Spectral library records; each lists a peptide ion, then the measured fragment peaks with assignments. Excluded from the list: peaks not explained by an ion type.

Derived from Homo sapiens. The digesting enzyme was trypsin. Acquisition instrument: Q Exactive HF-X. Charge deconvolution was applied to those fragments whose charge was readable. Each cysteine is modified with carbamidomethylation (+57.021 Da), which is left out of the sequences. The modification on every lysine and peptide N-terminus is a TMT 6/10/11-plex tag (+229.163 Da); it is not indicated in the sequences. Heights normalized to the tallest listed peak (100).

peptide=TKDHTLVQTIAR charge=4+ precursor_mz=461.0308
101.07 3 imm(Q)
110.07 46 imm(H)
158.09 7 y1-NH3
175.12 24 y1
187.14 8 internal-TL-CO
215.14 4 internal-TL
228.13 3 internal-VQ
229.13 8 y2-NH3
230.17 24 tag ion
246.16 9 y2
359.24 7 y3
443.26 4 y4-NH3
570.34 10 y5-H2O
571.32 11 y5-NH3
588.35 26 y5
687.41 19 y6
800.50 3 y7
803.50 100 b3
912.57 24 a4
922.55 6 b4-H2O
940.56 68 b4
1013.61 24 a5
1023.60 56 b5-H2O
1041.61 44 b5
1126.70 8 a6
1136.68 4 b6-H2O
1154.69 13 b6
Assignment confidence: 99%

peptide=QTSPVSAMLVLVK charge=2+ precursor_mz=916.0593
101.07 8 imm(Q)
104.05 8 imm(M)
230.17 100 tag ion
330.23 13 a1
358.23 31 b1
376.28 48 y1
459.28 18 b2
475.34 21 y2
518.31 7 a3
528.30 4 b3-H2O
546.31 24 b3
588.43 23 y3
687.50 10 y4
742.43 7 b5
800.58 6 y5
829.46 5 b6
882.49 16 b7-H2O
900.50 14 b7
1031.54 20 b8
1089.69 5 y8
1144.62 17 b9
1243.70 12 b10
1285.81 8 y10
Assignment confidence: 99%

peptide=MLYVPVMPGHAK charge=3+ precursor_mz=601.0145
104.05 12 imm(M)
110.07 78 imm(H)
136.08 10 imm(Y)
169.13 13 internal-VP-CO
195.09 7 internal-GH
197.13 12 internal-VP
209.10 4 internal-HA
230.17 52 tag ion
292.14 8 internal-PGH
333.21 4 a1
361.21 15 b1
363.18 4 internal-PGHA
376.28 44 y1
447.31 65 y2
474.29 35 b2
584.37 52 y3
609.36 9 a3
637.36 84 b3
641.39 32 y4
708.43 9 a4
736.43 100 b4
738.45 66 y5
833.48 5 b5
869.49 8 y6
932.55 14 b6
Assignment confidence: 99%

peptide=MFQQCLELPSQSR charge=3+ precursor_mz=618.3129
101.07 27 imm(Q)
102.05 9 imm(E)
112.09 7 imm(R-NH3)
120.08 20 imm(F)
133.04 30 imm(C(cam))
158.09 17 y1-NH3
175.12 52 y1
215.14 10 internal-LE-CO
230.17 93 tag ion
243.13 10 internal-LE
289.10 38 internal-QC
295.14 11 internal-PSQ-H2O
313.15 7 internal-PSQ
333.21 9 a1
361.21 38 b1
477.24 17 y4
480.28 8 a2
508.28 60 b2
557.27 17 y5-NH3
574.29 100 y5
608.34 7 a3
636.34 72 b3
687.38 31 y6
764.40 18 b4
816.42 31 y7
924.43 7 b5
Assignment confidence: 99%

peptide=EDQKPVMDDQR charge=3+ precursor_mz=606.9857
112.09 5 imm(R-NH3)
157.11 2 y1-H2O
158.09 5 y1-NH3
169.13 2 internal-PV-CO
175.12 21 y1
197.13 2 internal-PV
230.17 29 tag ion
285.17 4 y2-H2O
286.15 9 y2-NH3
303.18 100 y2
331.22 3 a1
359.21 6 b1
418.20 9 y3
474.24 22 b2
486.32 3 internal-QK
601.32 3 precursor-NH3^3
602.30 4 b3
860.39 10 y7
931.56 10 a4
959.56 20 b4
1056.61 5 b5
1127.68 8 a6
1155.68 13 b6
1286.72 7 b7
1345.71 9 y9
1401.74 19 b8
1516.77 45 b9
1644.82 3 b10
Assignment confidence: 99%

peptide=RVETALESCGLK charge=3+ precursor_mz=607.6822
102.05 10 imm(E)
133.04 18 imm(C(cam))
218.06 5 internal-CG
230.17 57 tag ion
248.07 4 internal-SC
376.28 100 y1
468.31 5 b2-NH3
489.36 26 y2
546.38 85 y3
597.36 5 b3-NH3
614.38 24 b3
687.44 16 a4
698.40 9 b4-NH3
706.41 51 y4
715.43 16 b4
758.47 49 a5
769.44 21 b5-NH3
786.47 78 b5
793.45 55 y5
871.56 54 a6
882.53 6 b6-NH3
899.55 54 b6
904.48 9 y6-H2O
922.49 21 y6
1000.60 46 a7
1028.60 97 b7
1087.63 11 a8
1097.62 13 b8-H2O
1115.63 26 b8
1247.66 24 a9
1275.65 9 b9
1332.68 16 b10
1821.03 82 precursor
Assignment confidence: 99%